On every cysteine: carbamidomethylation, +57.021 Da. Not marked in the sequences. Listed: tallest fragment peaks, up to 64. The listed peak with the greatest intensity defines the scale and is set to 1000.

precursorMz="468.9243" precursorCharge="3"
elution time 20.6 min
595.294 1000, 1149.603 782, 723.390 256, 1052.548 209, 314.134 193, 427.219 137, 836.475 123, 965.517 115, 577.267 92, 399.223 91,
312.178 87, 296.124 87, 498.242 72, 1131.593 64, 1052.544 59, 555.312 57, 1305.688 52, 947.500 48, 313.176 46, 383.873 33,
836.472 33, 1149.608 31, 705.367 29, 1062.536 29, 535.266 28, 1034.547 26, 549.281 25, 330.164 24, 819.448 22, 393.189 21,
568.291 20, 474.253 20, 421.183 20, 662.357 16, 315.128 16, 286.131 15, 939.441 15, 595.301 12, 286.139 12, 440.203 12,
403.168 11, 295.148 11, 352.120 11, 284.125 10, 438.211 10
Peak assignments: 312.178 [y2 +HR], 498.242 [y4 +GE], 595.294 [y5 +P], 723.390 [y6 +K], 836.475 [y7 +I], 965.517 [y8 +E], 1052.548 [y9 +S], 1149.603 [y10 +P], 383.873 [y10+++], 1305.688 [y12 +GV], 295.148 [y2-NH3], 819.448 [y7-NH3], 947.500 [y8-H2O], 474.253 [y8-H2O++], 1034.547 [y9-H2O], 1131.593 [y10-H2O], 284.125 [PGE internal], 296.124 [PSE-H2O internal], 314.134 [PSE internal], 330.164 [SEI internal], 421.183 [PGEH internal], 427.219 [PSEI internal], 555.312 [PSEIK internal]
Top candidate: VGVPSEIKPGEHR [99%]
PTMs: none
Precursor error: -0.7 ppm
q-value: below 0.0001
Protein: Alanine dehydrogenase (CCNA_03689, A0A0H3CC84)
Protein positions: 3-15
Organism: Caulobacter vibrioides
Observed mass: 1403.751 Da
Residues whose order the peaks leave open: G2-V3, G10-E11, H12-R13

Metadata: Biological source: Caulobacter vibrioides NA1000. Protease: trypsin. Acquisition instrument: timsTOF Pro.